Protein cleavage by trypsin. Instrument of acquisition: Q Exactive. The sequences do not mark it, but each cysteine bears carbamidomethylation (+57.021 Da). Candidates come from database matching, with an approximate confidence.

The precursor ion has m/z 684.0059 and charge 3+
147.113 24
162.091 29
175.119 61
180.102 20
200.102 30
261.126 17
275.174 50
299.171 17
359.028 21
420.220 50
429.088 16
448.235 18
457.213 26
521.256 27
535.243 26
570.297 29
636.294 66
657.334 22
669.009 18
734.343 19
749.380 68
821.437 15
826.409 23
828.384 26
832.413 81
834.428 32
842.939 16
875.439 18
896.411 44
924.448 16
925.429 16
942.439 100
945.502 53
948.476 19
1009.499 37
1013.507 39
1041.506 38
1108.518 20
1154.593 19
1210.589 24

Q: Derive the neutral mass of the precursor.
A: 2048.996 Da, from (m/z − 1.00728) × 3.

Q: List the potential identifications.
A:
1. NRADISNGNVLM(ox)LTDSSAR	99%

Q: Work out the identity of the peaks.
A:
- y1, 175.12
- y4, 420.22
- y5, 535.24
- y6, 636.29
- y7, 749.38
- y8, 896.41
- y9, 1009.50
- b4, 457.21
- b5, 570.30
- b6, 657.33
- b8, 828.38
- b9, 942.44
- b10, 1041.51
- b10++, 521.26
- b11, 1154.59
- y8-CH4SO, 832.41
- y9-CH4SO, 945.50
- a10, 1013.51
- LM(ox) internal, 261.13

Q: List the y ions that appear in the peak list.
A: y1, y4, y5, y6, y7, y8 and y9.

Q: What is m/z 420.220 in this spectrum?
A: At m/z 420.220 the ion is y4, which denotes the last 4 residues (SSAR), charge 1+.

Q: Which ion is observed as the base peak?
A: m/z 942.439 represents b9, namely the first 9 residues (NRADISNGN), charge 1+.

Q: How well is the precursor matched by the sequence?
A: Compared with the calculated m/z (684.0042), the error amounts to +2.4 ppm.